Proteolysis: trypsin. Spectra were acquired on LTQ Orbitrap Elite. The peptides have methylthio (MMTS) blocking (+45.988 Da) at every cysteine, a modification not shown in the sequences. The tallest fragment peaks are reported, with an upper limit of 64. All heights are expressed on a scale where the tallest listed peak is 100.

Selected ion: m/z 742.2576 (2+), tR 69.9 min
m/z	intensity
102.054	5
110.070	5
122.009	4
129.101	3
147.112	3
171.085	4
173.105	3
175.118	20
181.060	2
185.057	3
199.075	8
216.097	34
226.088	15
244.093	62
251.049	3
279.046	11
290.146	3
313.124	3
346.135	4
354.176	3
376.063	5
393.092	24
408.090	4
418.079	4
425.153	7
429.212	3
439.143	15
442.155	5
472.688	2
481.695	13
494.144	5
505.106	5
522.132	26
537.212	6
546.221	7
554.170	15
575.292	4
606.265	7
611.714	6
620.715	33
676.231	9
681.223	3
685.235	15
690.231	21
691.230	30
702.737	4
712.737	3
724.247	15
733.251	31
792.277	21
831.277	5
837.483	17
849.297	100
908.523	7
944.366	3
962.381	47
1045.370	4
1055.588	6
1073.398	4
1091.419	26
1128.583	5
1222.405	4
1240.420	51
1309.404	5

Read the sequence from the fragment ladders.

Precursor m/z 742.2576 at 2+ works out to 1482.501 Da neutral mass.

y ladder, starting at 19.018 for water plus a proton, read from the C-terminus:
y1 175.118: +156.100 = R
y2 290.146: +115.028 = D
y3 439.143: +148.997 = C(+45.99)
y4 554.170: +115.027 = D
y5 691.230: +137.060 = H
y6 792.277: +101.047 = T
y7 849.297: +57.020 = G
y8 962.381: +113.084 = L/I
y9 1091.419: +129.038 = E
y10 1240.420: +149.001 = C(+45.99)
Interval from the last y ion to the full peptide (MH+): 243.09 = a mass that would fit D + Q, or E + N, or G + W

From the N-terminus, the b series, with one proton (1.007) as its origin:
b2 244.093: +243.086 = a mass that would fit D + Q, or E + N, or G + W
b3 393.092: +148.999 = C(+45.99)
b4 522.132: +129.040 = E
b 1045.370: +523.238 = an open gap
b 1309.404: +264.034 = a mass that would fit C(+45.99) + D
Difference between MH+ less water and the last b ion: 156.09 = R

These singly charged ions give only part of the sequence: <243.086>CELGTHDCDR. L is written for L/I.

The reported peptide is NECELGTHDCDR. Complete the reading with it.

The gap of 243.086 is NE, calculated 243.086.
The peptide's calculated mass is 1482.500 Da.

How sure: very high, 99%
Peak labels: 849.297 y7, 244.093 b2, 1240.420 y10, 962.381 y8, 216.097 a2, 620.715 y10^2, 733.251 precursor-H2O^2, 691.230 y5, 522.132 b4, 1091.419 y9, 393.092 b3, 792.277 y6, 175.118 y1, 439.143 y3, 554.170 y4, 685.235 y11^2, 481.695 y8^2, 279.046 int. EC, 676.231 y11-H2O^2, 425.153 y7^2, 546.221 y9^2, 611.714 y10-H2O^2, 537.212 y9-H2O^2, 376.063 b3-NH3, 505.106 b4-NH3, 110.070 imm(H), 102.054 imm(E), 1309.404 b11, 1045.370 b9, 1222.405 y10-H2O, 408.090 int. ECE, 944.366 y8-H2O, 290.146 y2, 472.688 y8-H2O^2